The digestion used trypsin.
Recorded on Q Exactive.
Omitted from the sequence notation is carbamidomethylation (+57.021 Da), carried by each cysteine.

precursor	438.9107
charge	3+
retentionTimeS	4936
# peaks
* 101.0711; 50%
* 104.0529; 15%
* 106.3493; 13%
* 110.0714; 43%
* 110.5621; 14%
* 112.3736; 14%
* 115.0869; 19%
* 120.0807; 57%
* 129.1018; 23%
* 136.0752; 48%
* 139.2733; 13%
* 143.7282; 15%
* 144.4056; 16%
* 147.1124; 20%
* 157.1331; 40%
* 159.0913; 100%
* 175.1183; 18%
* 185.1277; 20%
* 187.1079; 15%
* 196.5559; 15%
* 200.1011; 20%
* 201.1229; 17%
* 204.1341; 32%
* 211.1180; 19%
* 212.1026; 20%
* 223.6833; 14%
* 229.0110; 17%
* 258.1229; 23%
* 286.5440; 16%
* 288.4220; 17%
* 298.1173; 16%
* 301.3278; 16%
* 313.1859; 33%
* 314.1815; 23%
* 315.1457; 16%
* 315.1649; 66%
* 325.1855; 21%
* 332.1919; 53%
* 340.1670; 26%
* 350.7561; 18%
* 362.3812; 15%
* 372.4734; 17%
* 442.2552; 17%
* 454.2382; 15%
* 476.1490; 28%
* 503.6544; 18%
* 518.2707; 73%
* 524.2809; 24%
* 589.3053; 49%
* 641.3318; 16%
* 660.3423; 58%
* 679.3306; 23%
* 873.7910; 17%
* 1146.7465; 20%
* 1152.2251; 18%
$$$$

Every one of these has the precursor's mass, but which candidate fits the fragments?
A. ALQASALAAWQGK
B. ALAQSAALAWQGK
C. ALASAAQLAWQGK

A, sequence ALQASALAAWQGK. Matching b and y ions: 8 for A, 6 for B and 6 for C.

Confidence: 0.99
Ion assignments:
* 159.0913 = immonium W
* 518.2707 = y(4)+
* 315.1649 = y(3)-NH3+
* 660.3423 = y(6)+
* 332.1919 = y(3)+
* 101.0711 = immonium Q
* 589.3053 = y(5)+
* 157.1331 = a(2)+
* 313.1859 = b(3)+
* 204.1341 = y(2)+
* 524.2809 = b(6)-H2O+
* 314.1815 = y(3)-H2O+
* 129.1018 = y(1)-H2O+
* 258.1229 = int. AW
* 147.1124 = y(1)+
* 185.1277 = b(2)+
* 200.1011 = int. QA
* 315.1457 = int. WQ
* 187.1079 = y(2)-NH3+